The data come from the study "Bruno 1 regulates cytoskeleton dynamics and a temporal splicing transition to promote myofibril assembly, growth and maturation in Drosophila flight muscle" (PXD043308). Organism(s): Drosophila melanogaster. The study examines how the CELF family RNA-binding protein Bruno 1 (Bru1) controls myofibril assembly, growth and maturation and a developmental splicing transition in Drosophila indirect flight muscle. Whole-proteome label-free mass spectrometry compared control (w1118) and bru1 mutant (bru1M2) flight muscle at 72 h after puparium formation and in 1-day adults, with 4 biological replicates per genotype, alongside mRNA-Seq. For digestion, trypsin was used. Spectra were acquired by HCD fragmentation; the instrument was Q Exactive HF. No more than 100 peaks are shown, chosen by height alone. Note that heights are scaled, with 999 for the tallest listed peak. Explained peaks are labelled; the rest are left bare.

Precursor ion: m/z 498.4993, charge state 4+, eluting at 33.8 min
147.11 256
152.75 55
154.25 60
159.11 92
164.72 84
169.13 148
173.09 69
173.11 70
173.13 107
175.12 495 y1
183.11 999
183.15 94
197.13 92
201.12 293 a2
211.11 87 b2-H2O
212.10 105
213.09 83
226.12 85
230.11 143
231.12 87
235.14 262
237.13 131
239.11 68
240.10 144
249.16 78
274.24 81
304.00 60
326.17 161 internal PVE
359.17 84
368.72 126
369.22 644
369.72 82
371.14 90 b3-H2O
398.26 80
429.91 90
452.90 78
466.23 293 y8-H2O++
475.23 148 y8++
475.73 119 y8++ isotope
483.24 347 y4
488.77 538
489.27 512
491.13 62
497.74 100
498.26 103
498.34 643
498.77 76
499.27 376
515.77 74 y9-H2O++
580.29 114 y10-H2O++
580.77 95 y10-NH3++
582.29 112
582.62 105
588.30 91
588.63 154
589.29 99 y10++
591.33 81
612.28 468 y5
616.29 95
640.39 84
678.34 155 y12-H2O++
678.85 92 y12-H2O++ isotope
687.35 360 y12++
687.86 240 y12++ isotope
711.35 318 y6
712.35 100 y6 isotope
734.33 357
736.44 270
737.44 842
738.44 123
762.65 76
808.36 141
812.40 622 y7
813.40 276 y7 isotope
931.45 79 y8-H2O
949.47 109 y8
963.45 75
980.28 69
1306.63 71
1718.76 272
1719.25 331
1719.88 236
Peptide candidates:
  EVC[Carbamidomethyl]TKPVEVHTVEGNHR, probability 0.99
Modified residues: carbamidomethylation on C3 | Molecular formula: C83H135N27O28S | Calculated mass: 1989.9691 Da | Matched intensity: 33% | Cleavages seen: 8 of 16 | Neutral mass: 1989.968 Da